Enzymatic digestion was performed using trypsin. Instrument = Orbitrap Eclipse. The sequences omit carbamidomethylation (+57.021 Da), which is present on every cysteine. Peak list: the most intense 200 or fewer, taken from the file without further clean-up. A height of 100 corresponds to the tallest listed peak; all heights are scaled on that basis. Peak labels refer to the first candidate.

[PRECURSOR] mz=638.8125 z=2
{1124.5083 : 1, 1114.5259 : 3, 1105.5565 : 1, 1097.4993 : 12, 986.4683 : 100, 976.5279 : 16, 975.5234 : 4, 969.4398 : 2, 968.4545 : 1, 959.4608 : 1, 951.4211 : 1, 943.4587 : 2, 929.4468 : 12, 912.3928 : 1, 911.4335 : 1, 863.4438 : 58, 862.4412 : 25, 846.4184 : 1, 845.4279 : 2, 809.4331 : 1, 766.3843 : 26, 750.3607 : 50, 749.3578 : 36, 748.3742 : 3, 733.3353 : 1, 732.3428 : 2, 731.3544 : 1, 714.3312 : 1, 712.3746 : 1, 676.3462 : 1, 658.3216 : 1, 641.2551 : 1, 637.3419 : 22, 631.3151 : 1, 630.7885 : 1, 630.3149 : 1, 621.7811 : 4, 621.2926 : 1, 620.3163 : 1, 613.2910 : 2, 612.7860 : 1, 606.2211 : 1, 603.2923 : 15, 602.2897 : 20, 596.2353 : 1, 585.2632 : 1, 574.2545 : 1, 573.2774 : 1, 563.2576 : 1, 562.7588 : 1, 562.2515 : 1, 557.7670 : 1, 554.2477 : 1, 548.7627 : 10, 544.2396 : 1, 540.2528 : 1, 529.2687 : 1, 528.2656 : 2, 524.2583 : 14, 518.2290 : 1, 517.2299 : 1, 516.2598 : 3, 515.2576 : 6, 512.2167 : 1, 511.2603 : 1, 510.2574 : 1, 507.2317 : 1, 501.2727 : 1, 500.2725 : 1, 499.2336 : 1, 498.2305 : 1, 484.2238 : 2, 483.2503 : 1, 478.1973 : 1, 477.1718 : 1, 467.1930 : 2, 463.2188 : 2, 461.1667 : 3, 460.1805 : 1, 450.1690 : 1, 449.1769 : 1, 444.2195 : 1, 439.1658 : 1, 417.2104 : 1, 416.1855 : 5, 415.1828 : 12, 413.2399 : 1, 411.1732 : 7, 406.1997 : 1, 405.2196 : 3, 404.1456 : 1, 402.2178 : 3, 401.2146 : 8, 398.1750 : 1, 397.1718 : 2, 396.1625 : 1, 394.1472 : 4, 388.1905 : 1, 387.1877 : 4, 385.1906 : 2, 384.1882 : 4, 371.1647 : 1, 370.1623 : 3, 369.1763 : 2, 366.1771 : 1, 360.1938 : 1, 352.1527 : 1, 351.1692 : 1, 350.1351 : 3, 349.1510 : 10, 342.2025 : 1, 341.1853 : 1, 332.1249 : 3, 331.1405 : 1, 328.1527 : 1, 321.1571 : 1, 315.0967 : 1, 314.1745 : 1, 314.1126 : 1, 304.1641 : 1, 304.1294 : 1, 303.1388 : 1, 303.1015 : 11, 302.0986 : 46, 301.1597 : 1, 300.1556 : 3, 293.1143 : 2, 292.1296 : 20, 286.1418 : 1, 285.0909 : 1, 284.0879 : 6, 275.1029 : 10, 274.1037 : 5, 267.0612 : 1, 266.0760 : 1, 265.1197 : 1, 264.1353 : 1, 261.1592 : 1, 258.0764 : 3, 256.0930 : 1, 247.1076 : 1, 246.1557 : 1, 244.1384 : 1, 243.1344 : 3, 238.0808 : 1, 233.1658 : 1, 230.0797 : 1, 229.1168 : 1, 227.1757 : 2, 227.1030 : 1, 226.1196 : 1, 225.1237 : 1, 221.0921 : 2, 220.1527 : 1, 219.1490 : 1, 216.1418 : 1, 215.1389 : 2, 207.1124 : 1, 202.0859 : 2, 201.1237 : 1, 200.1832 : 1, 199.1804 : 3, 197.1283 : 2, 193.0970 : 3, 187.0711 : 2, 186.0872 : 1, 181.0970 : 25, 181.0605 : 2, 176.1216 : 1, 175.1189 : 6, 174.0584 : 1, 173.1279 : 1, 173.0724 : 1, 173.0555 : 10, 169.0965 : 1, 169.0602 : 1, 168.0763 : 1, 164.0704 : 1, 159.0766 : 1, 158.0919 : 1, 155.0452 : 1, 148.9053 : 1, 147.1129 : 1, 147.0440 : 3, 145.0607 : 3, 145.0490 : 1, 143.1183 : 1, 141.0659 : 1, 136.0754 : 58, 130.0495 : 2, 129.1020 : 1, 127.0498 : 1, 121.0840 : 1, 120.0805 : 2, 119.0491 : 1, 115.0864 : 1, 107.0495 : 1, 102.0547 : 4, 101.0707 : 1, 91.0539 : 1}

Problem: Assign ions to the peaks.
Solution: 175.1189 is y1, 304.1641 is y2, 401.2146 is y3, 515.2576 is y4, 602.2897 is y5, 749.3578 is y6, 862.4412 is y7, 975.5234 is y8, 173.0555 is b2, 302.0986 is b3, 415.1828 is b4, 528.2656 is b5, 158.0919 is y1-17, 384.1882 is y3-17, 498.2305 is y4-17, 585.2632 is y5-17, 731.3544 is y6-18, 366.1771 is y6-18^2+, 155.0452 is b2-18, 284.0879 is b3-18, 397.1718 is b4-18, 510.2574 is b5-18, 145.0607 is a2, 274.1037 is a3, 387.1877 is a4, 500.2725 is a5, 300.1556 is int GEI, 331.1405 is int FSN-18, 349.1510 is int FSN, 413.2399 is int GEIL, 102.0547 is E immonium, 120.0805 is F immonium, 121.0840 is F immonium isotope, 174.0584 is b2 isotope, 176.1216 is y1 isotope, 285.0909 is b3-18 isotope, 301.1597 is int GEI isotope, 303.1015 is b3 isotope, 385.1906 is y3-17 isotope, 388.1905 is a4 isotope, 398.1750 is b4-18 isotope, 402.2178 is y3 isotope, 416.1855 is b4 isotope, 516.2598 is y4 isotope, 529.2687 is b5 isotope, 603.2923 is y5 isotope

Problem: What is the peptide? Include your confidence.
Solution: DGEILFSNPER (0.99)